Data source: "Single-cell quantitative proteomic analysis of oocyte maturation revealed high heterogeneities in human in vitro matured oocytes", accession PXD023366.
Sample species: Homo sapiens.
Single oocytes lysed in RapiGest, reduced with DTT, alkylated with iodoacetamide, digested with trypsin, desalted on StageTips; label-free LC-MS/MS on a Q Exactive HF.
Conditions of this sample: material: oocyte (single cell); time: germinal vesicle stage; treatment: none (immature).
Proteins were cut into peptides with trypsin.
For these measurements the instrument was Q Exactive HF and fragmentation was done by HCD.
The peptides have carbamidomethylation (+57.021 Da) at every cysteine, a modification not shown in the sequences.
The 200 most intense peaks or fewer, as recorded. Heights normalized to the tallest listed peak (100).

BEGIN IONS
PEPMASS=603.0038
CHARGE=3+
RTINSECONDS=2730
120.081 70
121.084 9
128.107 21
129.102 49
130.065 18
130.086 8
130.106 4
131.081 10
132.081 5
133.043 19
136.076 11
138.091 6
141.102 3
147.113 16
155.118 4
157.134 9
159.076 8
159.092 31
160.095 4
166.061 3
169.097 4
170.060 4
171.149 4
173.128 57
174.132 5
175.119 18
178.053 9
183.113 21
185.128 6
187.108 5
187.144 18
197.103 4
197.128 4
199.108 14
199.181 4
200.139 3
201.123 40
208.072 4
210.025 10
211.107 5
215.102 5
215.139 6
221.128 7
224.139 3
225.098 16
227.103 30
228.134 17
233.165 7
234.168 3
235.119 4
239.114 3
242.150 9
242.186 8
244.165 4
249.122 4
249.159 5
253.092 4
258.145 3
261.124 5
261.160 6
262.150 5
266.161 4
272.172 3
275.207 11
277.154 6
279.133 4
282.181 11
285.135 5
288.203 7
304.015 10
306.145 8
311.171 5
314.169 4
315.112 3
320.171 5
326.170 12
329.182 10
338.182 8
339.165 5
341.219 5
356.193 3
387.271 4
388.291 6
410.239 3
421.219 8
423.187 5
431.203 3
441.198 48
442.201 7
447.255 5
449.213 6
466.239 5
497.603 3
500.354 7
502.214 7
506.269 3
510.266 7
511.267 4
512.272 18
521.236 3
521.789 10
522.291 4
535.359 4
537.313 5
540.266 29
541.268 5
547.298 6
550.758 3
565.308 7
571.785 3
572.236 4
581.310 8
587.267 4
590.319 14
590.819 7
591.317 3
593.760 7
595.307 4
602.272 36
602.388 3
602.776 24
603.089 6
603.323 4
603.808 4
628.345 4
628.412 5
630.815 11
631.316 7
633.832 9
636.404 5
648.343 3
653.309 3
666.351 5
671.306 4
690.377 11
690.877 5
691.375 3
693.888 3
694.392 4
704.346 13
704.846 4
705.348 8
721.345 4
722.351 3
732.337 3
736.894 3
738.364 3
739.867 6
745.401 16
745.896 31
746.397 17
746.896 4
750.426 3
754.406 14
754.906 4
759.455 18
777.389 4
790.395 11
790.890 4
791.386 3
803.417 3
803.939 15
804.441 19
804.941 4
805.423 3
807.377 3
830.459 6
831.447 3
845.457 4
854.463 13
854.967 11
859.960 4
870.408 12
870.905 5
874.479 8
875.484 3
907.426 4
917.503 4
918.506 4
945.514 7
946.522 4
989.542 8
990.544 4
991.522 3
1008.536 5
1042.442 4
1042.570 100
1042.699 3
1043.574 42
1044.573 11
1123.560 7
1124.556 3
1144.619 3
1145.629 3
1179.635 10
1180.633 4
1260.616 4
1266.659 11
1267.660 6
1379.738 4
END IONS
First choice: VTVQLSHPADMQLVLR
Conf.: 0.99
Calculated mass: 1805.9822 Da; Precursor mass error: +4.1 ppm; Matched intensity: 37%; Protein match: Kinesin-like protein KIF13B (KIF13B, Q9NQT8); Location: 1253-1268; Observed mass: 1805.990 Da; Order not shown by the fragments: none
Labelled peaks: 173.13 a2, 174.13 a2 13C, 175.12 y1, 183.11 b2-H2O, 201.12 b2, 282.18 b3-H2O, 288.20 y2, 311.17 internal TVQ-H2O, 320.17 internal LSH-H2O, 329.18 internal TVQ, 338.18 internal LSH, 341.22 internal VQL, 387.27 y3, 410.24 b4-H2O, 466.24 internal QLSH, 500.35 y4, 521.79 y9^2, 522.29 y9^2 13C, 581.31 y10-H2O^2, 590.32 y10^2, 590.82 y10^2 13C, 591.32 y10^2 13C2, 628.41 y5, 633.83 y11^2, 690.38 y12^2, 690.88 y12^2 13C, 691.38 y12^2 13C2, 745.40 y13-H2O^2, 745.90 y13-NH3^2, 746.40 y13-NH3^2 13C, 746.90 y13-NH3^2 13C2, 754.41 y13^2, 754.91 y13^2 13C, 759.46 y6, 803.94 y14^2, 804.44 y14^2 13C, 804.94 y14^2 13C2, 845.46 b8-NH3, 854.46 y15^2, 854.97 y15^2 13C, 874.48 y7, 875.48 y7 13C, 945.51 y8, 946.52 y8 13C, 1042.57 y9, 1043.57 y9 13C, 1044.57 y9 13C2, 1179.64 y10, 1180.63 y10 13C, 1266.66 y11, 1267.66 y11 13C, 1379.74 y12